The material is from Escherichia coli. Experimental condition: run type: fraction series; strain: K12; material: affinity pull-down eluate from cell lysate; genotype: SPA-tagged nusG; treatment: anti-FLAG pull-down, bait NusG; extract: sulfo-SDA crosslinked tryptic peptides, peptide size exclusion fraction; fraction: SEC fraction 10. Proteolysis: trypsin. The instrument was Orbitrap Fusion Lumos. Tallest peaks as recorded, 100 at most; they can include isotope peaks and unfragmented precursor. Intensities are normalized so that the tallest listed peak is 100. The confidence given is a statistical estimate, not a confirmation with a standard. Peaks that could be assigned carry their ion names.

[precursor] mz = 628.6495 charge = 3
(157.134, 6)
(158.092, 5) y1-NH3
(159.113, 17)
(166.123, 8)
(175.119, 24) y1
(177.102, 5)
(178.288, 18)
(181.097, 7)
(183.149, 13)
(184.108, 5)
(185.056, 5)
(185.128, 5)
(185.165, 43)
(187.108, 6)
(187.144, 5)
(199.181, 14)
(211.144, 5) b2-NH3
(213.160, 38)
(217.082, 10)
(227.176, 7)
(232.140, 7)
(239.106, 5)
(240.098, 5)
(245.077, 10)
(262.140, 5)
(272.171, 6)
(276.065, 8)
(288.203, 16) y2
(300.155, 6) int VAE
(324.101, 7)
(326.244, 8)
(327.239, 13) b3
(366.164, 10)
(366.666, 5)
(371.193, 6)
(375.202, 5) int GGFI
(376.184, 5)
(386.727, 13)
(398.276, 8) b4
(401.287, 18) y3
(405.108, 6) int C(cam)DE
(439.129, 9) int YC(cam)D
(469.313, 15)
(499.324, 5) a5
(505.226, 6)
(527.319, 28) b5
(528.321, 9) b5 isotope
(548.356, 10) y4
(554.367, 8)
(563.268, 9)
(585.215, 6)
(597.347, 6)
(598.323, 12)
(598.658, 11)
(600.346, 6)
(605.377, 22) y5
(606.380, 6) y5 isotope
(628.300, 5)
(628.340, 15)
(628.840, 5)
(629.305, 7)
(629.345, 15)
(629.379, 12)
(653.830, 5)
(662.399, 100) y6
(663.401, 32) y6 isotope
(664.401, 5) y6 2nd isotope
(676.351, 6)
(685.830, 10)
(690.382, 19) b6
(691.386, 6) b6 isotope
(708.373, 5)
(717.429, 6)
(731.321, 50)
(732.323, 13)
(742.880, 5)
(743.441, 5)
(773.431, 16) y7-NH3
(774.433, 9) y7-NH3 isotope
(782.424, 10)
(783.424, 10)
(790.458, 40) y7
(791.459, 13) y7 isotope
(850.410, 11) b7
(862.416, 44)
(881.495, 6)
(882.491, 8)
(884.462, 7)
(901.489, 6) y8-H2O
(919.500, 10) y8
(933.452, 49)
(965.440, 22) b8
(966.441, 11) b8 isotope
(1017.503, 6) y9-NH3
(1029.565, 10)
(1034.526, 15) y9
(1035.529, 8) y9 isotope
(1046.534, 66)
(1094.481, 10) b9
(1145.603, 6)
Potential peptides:
* KVVAEYC(cam)DEQGGFIIR - 0.99
Calculated mass: 1882.9247 Da
Precursor mass error: +1.0 ppm
Share of listed intensity explained: 41%
Bond coverage: 13 of 15
Source protein: Ribonuclease G (rng, P0A9J2)
Protein's organism: Escherichia coli
Order taken from the database: K1-V3